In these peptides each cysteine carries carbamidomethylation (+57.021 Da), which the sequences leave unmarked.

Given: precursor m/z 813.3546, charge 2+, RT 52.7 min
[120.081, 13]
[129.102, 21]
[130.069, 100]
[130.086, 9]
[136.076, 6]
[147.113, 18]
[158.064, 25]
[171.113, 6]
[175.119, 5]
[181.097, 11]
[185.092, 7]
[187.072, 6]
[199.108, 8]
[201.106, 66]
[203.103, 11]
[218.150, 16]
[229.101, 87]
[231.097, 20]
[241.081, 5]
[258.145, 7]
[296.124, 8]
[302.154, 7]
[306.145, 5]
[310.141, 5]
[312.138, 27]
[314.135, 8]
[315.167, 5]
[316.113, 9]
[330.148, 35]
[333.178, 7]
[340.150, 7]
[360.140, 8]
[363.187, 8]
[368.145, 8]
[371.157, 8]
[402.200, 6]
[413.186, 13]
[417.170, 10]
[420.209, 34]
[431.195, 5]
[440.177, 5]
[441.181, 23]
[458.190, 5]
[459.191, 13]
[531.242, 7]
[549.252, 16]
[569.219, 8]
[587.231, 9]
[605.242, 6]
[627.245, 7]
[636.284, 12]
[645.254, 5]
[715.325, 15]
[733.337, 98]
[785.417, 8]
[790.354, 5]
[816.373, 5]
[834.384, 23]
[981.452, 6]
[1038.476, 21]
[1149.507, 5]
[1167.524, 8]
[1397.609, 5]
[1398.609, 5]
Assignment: (+26.02)-MATEEGFTPSEGSEK (very likely, 90%)
Theoretical neutral mass: 1624.6927 Da
Precursor mass error: +1.2 ppm
Share of listed intensity explained: 88%
Cleavages seen: 13 of 14
Protein: Flagellar filament outer layer protein (flaA, Q73M00)
Position in protein: 332-346
Observed mass: 1624.695 Da
Annotation: 147.11: y(1); 363.19: y(3); 420.21: y(4); 549.25: y(5); 636.28: y(6); 733.34: y(7); 834.38: y(8); 981.45: y(9); 1038.48: y(10); 1167.52: y(11); 1397.61: y(13); 158.06: b(1); 229.10: b(2); 330.15: b(3); 459.19: b(4); 645.25: b(6); 129.10: y(1)-H2O; 130.09: y(1)-NH3; 258.15: y(2)-H2O; 402.20: y(4)-H2O; 531.24: y(5)-H2O; 715.33: y(7)-H2O; 816.37: y(8)-H2O; 1149.51: y(11)-H2O; 312.14: b(3)-H2O; 441.18: b(4)-H2O; 627.25: b(6)-H2O; 130.07: a(1); 201.11: a(2); 302.15: a(3); 431.20: a(4); 171.11: internal-TP-CO; 181.10: internal-TP-H2O; 185.09: internal-PS; 187.07: internal-EG; 199.11: internal-TP; 203.10: internal-TE-CO; 231.10: internal-TE; 296.12: internal-PSE-H2O; 306.15: internal-GFT; 314.14: internal-PSE; 316.11: internal-EEG; 360.14: internal-TEE; 371.16: internal-PSEG; 458.19: internal-PSEGS; 587.23: internal-PSEGSE; 120.08: immonium F; 1398.61: y(13)+i

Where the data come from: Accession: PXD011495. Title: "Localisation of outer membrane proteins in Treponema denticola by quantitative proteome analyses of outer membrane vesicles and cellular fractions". Organism of origin: Treponema denticola ATCC 35405. Sample details: strain: ATCC 35405. The peptides result from digestion with trypsin. Instrument and fragmentation method: Q Exactive, HCD.